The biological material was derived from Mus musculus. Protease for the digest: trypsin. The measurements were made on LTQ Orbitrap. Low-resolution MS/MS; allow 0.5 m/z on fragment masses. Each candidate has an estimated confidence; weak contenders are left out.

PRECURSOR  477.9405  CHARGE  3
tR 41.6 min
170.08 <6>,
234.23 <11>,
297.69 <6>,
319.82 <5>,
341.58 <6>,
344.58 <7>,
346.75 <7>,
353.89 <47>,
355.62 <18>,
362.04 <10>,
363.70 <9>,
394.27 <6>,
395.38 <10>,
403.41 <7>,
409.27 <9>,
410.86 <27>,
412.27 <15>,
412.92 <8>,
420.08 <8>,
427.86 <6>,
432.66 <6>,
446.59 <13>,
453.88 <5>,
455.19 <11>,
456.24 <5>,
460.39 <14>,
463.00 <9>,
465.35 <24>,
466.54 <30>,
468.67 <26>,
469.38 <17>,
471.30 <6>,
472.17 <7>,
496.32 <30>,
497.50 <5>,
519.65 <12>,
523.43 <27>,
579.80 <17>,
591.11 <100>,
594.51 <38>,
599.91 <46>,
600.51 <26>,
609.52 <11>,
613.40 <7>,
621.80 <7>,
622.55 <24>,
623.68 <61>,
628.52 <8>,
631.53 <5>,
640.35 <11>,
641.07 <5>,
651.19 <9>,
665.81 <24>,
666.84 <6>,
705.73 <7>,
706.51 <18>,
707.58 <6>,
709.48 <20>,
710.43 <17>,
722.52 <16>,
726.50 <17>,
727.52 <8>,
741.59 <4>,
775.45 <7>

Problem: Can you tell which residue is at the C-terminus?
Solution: Lysine, K.

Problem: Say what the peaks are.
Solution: [(599.91, "y11++"), (594.51, "y5"), (523.43, "y4"), (410.86, "b8-H2O++"), (722.52, "y7"), (412.27, "y8++"), (460.39, "b4-H2O"), (609.52, "b5"), (234.23, "b2"), (640.35, "b12++"), (362.04, "y7++"), (420.08, "b8++"), (394.27, "y3")]

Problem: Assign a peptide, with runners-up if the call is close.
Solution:
1) VK[Label:13C(6)]PFMTGAAEQIK[Label:13C(6)], probability 0.99

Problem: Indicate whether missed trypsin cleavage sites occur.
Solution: None.

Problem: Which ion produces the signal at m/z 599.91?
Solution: m/z 599.91 = y11++; the last 11 residues (PFMTGAAEQIK), charge 2+.

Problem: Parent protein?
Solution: Translationally-controlled tumor protein (Tpt1, P63028), residues 111 to 123.